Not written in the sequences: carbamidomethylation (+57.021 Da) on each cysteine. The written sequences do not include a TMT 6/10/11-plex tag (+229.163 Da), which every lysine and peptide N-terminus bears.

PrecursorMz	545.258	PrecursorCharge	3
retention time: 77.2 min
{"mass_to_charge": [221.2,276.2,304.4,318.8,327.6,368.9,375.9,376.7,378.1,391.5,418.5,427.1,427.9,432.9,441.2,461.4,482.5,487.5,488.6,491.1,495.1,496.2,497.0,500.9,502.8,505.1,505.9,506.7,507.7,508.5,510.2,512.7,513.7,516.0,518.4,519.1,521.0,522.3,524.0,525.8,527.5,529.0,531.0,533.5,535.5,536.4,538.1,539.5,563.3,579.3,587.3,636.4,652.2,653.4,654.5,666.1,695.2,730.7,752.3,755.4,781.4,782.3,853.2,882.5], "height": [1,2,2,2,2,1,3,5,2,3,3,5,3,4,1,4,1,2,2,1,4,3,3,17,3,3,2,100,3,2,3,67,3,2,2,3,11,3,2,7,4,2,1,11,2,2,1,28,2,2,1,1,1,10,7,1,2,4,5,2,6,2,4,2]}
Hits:
* YLFQTGSS[Phospho]HER (80%)
* YLFQTGS[Phospho]SHER (15%)
Protein match: Nesprin-1 (Syne1, Q6ZWR6) | Position in protein: 1353-1363
Peak identities, assuming the first:
y6: 752.3
y6²⁺: 376.7
y7 +T: 853.2
y7²⁺: 427.1
b3 +YLF: 653.4
b4 +Q: 781.4
b5 +T: 882.5
y4-H3PO4: 510.2
y9-H3PO4²⁺: 516.0
precursor-H3PO4³⁺: 512.7
precursor-H2O³⁺: 539.5
b4+i: 782.3

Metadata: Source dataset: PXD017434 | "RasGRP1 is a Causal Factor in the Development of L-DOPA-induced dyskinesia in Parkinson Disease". This sample is of Mus musculus origin. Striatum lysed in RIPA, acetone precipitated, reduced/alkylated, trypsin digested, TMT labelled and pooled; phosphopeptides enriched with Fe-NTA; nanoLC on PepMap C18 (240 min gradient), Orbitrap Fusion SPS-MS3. Experimental condition: material: striatum; treatment: L-DOPA; extract: phosphopeptide enrichment (Fe-NTA). Protein cleavage by trypsin. Instrument = Orbitrap Fusion; fragmentation = CID. The fragment scans are low resolution (about ±0.5 m/z).